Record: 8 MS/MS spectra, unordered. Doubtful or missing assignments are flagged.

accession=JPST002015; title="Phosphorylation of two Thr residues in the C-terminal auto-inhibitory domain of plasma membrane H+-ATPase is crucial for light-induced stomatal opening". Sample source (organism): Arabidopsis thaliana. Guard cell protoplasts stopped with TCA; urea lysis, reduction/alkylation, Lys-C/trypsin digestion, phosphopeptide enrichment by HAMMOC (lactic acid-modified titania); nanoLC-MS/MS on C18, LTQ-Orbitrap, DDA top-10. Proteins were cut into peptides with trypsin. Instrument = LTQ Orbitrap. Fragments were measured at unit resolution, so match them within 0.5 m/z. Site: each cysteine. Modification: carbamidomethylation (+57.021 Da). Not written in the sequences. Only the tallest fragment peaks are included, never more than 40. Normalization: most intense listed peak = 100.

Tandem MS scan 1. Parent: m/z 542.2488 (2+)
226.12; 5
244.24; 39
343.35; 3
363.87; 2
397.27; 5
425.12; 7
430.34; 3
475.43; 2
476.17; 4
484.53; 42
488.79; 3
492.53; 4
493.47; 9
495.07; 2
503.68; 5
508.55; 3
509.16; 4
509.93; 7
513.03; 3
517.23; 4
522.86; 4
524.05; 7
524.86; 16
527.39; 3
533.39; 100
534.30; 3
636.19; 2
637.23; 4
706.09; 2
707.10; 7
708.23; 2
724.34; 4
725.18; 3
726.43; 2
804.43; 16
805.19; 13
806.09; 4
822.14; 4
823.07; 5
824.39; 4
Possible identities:
* QMS[Phospho]INSVPK (prob. 98%)
Assignments:
226.12; 5 "y_2-H2O"
244.24; 39 "y_2"
343.35; 3 "y_3"
363.87; 2 "?"
397.27; 5 "?"
425.12; 7 "?"
430.34; 3 "y_4"
475.43; 2 "?"
476.17; 4 "?"
484.53; 42 "?"
488.79; 3 "?"
492.53; 4 "?"
493.47; 9 "precursor-H3PO4^2"
495.07; 2 "?"
503.68; 5 "?"
508.55; 3 "?"
509.16; 4 "?"
509.93; 7 "?"
513.03; 3 "?"
517.23; 4 "?"
522.86; 4 "?"
524.05; 7 "?"
524.86; 16 "?"
527.39; 3 "?"
533.39; 100 "precursor-H2O^2"
534.30; 3 "?"
636.19; 2 "b_5-H2O"
637.23; 4 "b_5-NH3"
706.09; 2 "?"
707.10; 7 "?"
708.23; 2 "?"
724.34; 4 "b_6-NH3"
725.18; 3 "?"
726.43; 2 "y_7-H3PO4"
804.43; 16 "?"
805.19; 13 "?"
806.09; 4 "?"
822.14; 4 "?"
823.07; 5 "?"
824.39; 4 "y_7"

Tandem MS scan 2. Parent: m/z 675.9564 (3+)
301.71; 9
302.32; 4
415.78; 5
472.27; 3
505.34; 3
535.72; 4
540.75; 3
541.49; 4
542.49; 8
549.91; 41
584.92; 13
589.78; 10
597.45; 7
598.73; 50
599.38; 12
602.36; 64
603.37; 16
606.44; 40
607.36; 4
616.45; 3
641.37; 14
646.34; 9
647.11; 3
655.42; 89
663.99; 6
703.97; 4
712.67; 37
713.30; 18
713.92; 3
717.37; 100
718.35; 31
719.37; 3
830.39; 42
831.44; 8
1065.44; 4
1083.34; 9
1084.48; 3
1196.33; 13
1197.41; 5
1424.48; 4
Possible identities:
* GQYHDS[Phospho]VTDIIDPDQSR (prob. 75%)
* GQYHDSVT[Phospho]DIIDPDQSR (prob. 10%)
These differ only in where the modification sits.
Assignments for the leading candidate:
301.71; 9 "?"
302.32; 4 "?"
415.78; 5 "y_7^2"
472.27; 3 "y_8^2"
505.34; 3 "y_4"
535.72; 4 "?"
540.75; 3 "?"
541.49; 4 "?"
542.49; 8 "b_9^2"
549.91; 41 "b_10-H3PO4^2"
584.92; 13 "?"
589.78; 10 "b_10-H2O^2"
597.45; 7 "?"
598.73; 50 "b_10^2"
599.38; 12 "?"
602.36; 64 "y_5"
603.37; 16 "y_5 iso1"
606.44; 40 "b_11-H3PO4^2"
607.36; 4 "?"
616.45; 3 "?"
641.37; 14 "?"
646.34; 9 "b_11-H2O^2"
647.11; 3 "?"
655.42; 89 "b_11^2"
663.99; 6 "b_12-H3PO4^2"
703.97; 4 "b_12-H2O^2"
712.67; 37 "b_12^2 or b_13-H3PO4^2"
713.30; 18 "?"
713.92; 3 "?"
717.37; 100 "y_6"
718.35; 31 "y_6 iso1"
719.37; 3 "?"
830.39; 42 "y_7"
831.44; 8 "y_7 iso1"
1065.44; 4 "b_9-H2O"
1083.34; 9 "b_9"
1084.48; 3 "b_9 iso1"
1196.33; 13 "b_10"
1197.41; 5 "b_10 iso1"
1424.48; 4 "b_12"

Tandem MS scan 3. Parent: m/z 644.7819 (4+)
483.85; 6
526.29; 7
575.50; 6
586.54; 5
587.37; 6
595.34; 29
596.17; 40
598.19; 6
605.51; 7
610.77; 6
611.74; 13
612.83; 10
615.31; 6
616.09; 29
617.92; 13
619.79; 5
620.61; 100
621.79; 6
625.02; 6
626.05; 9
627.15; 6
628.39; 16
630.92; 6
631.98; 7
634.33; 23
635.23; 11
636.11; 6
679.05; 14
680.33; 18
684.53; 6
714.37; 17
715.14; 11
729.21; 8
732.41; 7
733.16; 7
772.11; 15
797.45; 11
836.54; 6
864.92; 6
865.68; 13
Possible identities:
* VS[Phospho]NKSHDWDASSSETGKPSFSSR (prob. 50%)
* VSNKS[Phospho]HDWDASSSETGKPSFSSR (prob. 50%)
These differ only in where the modification sits.
Assignments for the leading candidate:
483.85; 6 "?"
526.29; 7 "b_9-H3PO4^2"
575.50; 6 "?"
586.54; 5 "?"
587.37; 6 "?"
595.34; 29 "?"
596.17; 40 "b_5"
598.19; 6 "?"
605.51; 7 "b_11-H3PO4^2"
610.77; 6 "?"
611.74; 13 "?"
612.83; 10 "?"
615.31; 6 "?"
616.09; 29 "?"
617.92; 13 "?"
619.79; 5 "?"
620.61; 100 "precursor-H3PO4^4"
621.79; 6 "?"
625.02; 6 "?"
626.05; 9 "?"
627.15; 6 "?"
628.39; 16 "?"
630.92; 6 "?"
631.98; 7 "?"
634.33; 23 "?"
635.23; 11 "?"
636.11; 6 "?"
679.05; 14 "y_13^2"
680.33; 18 "y_6"
684.53; 6 "?"
714.37; 17 "y_14^2"
715.14; 11 "?"
729.21; 8 "?"
732.41; 7 "?"
733.16; 7 "?"
772.11; 15 "y_15^2"
797.45; 11 "?"
836.54; 6 "?"
864.92; 6 "y_16^2"
865.68; 13 "?"

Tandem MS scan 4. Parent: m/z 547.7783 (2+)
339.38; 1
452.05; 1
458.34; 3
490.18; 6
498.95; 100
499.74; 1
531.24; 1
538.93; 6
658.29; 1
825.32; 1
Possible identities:
* RLS[Phospho]LSPWR (prob. 85%)
* RLSLS[Phospho]PWR (prob. 15%)
These differ only in where the modification sits.
Assignments for the leading candidate:
339.38; 1 "?"
452.05; 1 "?"
458.34; 3 "y_3"
490.18; 6 "?"
498.95; 100 "precursor-H3PO4^2"
499.74; 1 "?"
531.24; 1 "?"
538.93; 6 "precursor-H2O^2"
658.29; 1 "?"
825.32; 1 "?"

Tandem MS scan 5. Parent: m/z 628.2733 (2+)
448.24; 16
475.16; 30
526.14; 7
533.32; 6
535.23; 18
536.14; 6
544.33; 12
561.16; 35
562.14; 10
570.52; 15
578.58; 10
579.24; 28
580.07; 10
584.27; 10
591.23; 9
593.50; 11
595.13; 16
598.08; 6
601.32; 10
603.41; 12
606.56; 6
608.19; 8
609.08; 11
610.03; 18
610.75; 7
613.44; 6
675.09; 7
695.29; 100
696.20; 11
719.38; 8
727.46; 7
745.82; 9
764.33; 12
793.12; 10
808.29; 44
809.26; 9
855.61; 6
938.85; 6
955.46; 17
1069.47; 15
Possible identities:
* DANFLGYT[Phospho]FK (prob. 75%)
* DANFLGY[Phospho]TFK (prob. 25%)
These differ only in where the modification sits.
Assignments for the leading candidate:
448.24; 16 "b_4"
475.16; 30 "y_3"
526.14; 7 "?"
533.32; 6 "a_5"
535.23; 18 "y_8^2"
536.14; 6 "?"
544.33; 12 "b_5-NH3"
561.16; 35 "b_5"
562.14; 10 "b_5 iso1"
570.52; 15 "?"
578.58; 10 "?"
579.24; 28 "precursor-H3PO4^2"
580.07; 10 "?"
584.27; 10 "?"
591.23; 9 "?"
593.50; 11 "?"
595.13; 16 "?"
598.08; 6 "?"
601.32; 10 "b_6-NH3"
603.41; 12 "?"
606.56; 6 "?"
608.19; 8 "?"
609.08; 11 "?"
610.03; 18 "?"
610.75; 7 "?"
613.44; 6 "?"
675.09; 7 "?"
695.29; 100 "y_5"
696.20; 11 "y_5 iso1"
719.38; 8 "?"
727.46; 7 "?"
745.82; 9 "?"
764.33; 12 "b_7-NH3"
793.12; 10 "?"
808.29; 44 "y_6"
809.26; 9 "y_6 iso1"
855.61; 6 "?"
938.85; 6 "?"
955.46; 17 "y_7"
1069.47; 15 "y_8"

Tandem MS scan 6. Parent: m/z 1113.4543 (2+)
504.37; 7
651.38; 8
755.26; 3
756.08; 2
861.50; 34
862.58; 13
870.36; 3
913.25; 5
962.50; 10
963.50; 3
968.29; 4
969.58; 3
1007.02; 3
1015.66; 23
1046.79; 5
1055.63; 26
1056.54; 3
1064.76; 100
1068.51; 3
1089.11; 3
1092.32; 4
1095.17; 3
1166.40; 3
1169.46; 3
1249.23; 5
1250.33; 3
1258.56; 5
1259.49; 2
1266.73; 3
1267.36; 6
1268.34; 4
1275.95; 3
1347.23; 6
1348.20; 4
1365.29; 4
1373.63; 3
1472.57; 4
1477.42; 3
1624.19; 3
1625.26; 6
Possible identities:
* WVDGS[Phospho]EVDS[Phospho]ETPLFSEIR (prob. 85%)
* WVDGS[Phospho]EVDSET[Phospho]PLFSEIR (prob. 5%)
These differ only in where the modification sits.
Assignments for the leading candidate:
504.37; 7 "y_4"
651.38; 8 "y_5"
755.26; 3 "b_7-H3PO4"
756.08; 2 "b_7-H3PO4 iso1"
861.50; 34 "y_7"
862.58; 13 "y_7 iso1"
870.36; 3 "b_8-H3PO4"
913.25; 5 "?"
962.50; 10 "y_8"
963.50; 3 "y_8 iso1"
968.29; 4 "b_8"
969.58; 3 "?"
1007.02; 3 "?"
1015.66; 23 "?"
1046.79; 5 "?"
1055.63; 26 "?"
1056.54; 3 "?"
1064.76; 100 "precursor-H3PO4^2"
1068.51; 3 "?"
1089.11; 3 "?"
1092.32; 4 "?"
1095.17; 3 "?"
1166.40; 3 "b_10-H3PO4"
1169.46; 3 "?"
1249.23; 5 "?"
1250.33; 3 "?"
1258.56; 5 "y_10"
1259.49; 2 "y_10 iso1"
1266.73; 3 "?"
1267.36; 6 "b_11-H3PO4"
1268.34; 4 "b_11-H3PO4 iso1"
1275.95; 3 "?"
1347.23; 6 "?"
1348.20; 4 "?"
1365.29; 4 "b_11"
1373.63; 3 "y_11"
1472.57; 4 "y_12"
1477.42; 3 "?"
1624.19; 3 "?"
1625.26; 6 "?"

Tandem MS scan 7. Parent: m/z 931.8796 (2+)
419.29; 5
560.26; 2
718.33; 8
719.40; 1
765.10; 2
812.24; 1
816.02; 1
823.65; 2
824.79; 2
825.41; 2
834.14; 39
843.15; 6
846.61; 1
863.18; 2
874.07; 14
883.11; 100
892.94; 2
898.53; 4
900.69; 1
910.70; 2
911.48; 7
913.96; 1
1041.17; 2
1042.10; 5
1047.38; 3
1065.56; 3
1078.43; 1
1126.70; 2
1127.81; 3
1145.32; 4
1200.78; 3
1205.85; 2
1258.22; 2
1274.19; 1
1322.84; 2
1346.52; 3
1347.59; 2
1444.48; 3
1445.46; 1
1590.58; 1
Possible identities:
* FRDPSDSIFGT[Phospho]FGT[Phospho]R (prob. 45%)
* FRDPS[Phospho]DSIFGTFGT[Phospho]R (prob. 30%)
* FRDPSDS[Phospho]IFGTFGT[Phospho]R (prob. 10%)
These differ only in where the modification sits.
Assignments for the leading candidate:
419.29; 5 "b_3"
560.26; 2 "y_4"
718.33; 8 "b_6"
719.40; 1 "b_6 iso1"
765.10; 2 "?"
812.24; 1 "?"
816.02; 1 "?"
823.65; 2 "?"
824.79; 2 "?"
825.41; 2 "?"
834.14; 39 "?"
843.15; 6 "?"
846.61; 1 "?"
863.18; 2 "?"
874.07; 14 "?"
883.11; 100 "precursor-H3PO4^2"
892.94; 2 "?"
898.53; 4 "?"
900.69; 1 "?"
910.70; 2 "?"
911.48; 7 "?"
913.96; 1 "?"
1041.17; 2 "?"
1042.10; 5 "?"
1047.38; 3 "?"
1065.56; 3 "b_9"
1078.43; 1 "?"
1126.70; 2 "?"
1127.81; 3 "?"
1145.32; 4 "y_9"
1200.78; 3 "?"
1205.85; 2 "?"
1258.22; 2 "?"
1274.19; 1 "?"
1322.84; 2 "?"
1346.52; 3 "y_12-H3PO4"
1347.59; 2 "?"
1444.48; 3 "y_12"
1445.46; 1 "y_12 iso1"
1590.58; 1 "b_14-H3PO4"

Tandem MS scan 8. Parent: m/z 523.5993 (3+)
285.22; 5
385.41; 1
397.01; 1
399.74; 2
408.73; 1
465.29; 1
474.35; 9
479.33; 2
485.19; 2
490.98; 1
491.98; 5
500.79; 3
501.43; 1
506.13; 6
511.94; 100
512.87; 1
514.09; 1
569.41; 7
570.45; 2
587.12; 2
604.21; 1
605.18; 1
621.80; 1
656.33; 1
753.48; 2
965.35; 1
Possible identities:
* QTS[Phospho]PKPPPSPSPLR (prob. 80%)
* QT[Phospho]SPKPPPSPSPLR (prob. 10%)
These differ only in where the modification sits.
Assignments for the leading candidate:
285.22; 5 "y_5^2"
385.41; 1 "?"
397.01; 1 "?"
399.74; 2 "?"
408.73; 1 "?"
465.29; 1 "?"
474.35; 9 "y_9^2"
479.33; 2 "?"
485.19; 2 "?"
490.98; 1 "?"
491.98; 5 "b_9-H2O^2"
500.79; 3 "?"
501.43; 1 "?"
506.13; 6 "?"
511.94; 100 "?"
512.87; 1 "?"
514.09; 1 "?"
569.41; 7 "y_5"
570.45; 2 "y_5 iso1"
587.12; 2 "y_11^2"
604.21; 1 "?"
605.18; 1 "?"
621.80; 1 "?"
656.33; 1 "?"
753.48; 2 "?"
965.35; 1 "?"